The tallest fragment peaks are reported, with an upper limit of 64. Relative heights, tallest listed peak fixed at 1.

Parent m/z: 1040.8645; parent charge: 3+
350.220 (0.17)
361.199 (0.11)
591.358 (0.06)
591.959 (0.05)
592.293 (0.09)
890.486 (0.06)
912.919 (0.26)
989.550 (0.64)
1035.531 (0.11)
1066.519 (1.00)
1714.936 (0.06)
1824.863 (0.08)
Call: VLHLQNQGVPPIPAMNGAAHDLIAEQC[+57.0215]AR
Chance of being right: 0.60
Not ruled out: other (prob. 0.40)
Labelled peaks:
y20++	1066.519
b9	989.550
y17++	912.919
b3	350.220
y17	1824.863
b5	591.358
b8	890.486

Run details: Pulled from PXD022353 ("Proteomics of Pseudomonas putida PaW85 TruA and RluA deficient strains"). The origin of the sample is Pseudomonas putida KT2440. Recorded for this sample: strain: PaW85 (KT2440 isogenic); material: whole cells; genotype: truA deletion; medium: M9 glucose + casamino acids; time: mid-log phase. The protease used was trypsin. Acquisition instrument: LTQ Orbitrap XL.